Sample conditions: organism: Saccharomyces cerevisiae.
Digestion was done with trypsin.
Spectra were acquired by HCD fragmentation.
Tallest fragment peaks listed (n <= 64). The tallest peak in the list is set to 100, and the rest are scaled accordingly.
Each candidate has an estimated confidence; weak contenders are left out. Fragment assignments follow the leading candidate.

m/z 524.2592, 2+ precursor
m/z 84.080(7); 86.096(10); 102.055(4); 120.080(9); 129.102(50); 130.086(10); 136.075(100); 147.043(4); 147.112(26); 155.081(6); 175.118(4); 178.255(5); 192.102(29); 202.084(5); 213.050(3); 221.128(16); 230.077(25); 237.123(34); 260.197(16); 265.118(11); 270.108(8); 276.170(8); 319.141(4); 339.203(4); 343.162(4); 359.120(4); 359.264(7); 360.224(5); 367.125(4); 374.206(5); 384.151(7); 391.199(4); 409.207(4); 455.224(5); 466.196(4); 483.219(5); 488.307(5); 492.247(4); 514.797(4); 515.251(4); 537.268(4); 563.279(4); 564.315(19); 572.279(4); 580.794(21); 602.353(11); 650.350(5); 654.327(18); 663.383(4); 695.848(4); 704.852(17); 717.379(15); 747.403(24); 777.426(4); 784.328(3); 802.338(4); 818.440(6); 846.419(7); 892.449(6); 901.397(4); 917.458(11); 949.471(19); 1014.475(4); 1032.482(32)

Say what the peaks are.
129.102 y(1)-H2O, 147.112 y(1), 230.077 b(2), 747.403 y(6), 86.096 L/I immonium, 130.086 y(1)-NH3, 120.080 F immonium, 84.080 K-NH3 immonium, 818.440 y(7), 374.206 y(6)(2+), 650.350 y(5), 202.084 a(2), 537.268 y(4), 409.207 y(3), 515.251 prec-H2O(2+), 339.203 PLQ internal, 391.199 y(3)-H2O, 901.397 b(8), 213.050 b(2)-NH3

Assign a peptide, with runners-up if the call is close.
1. DNAPLQFDK: high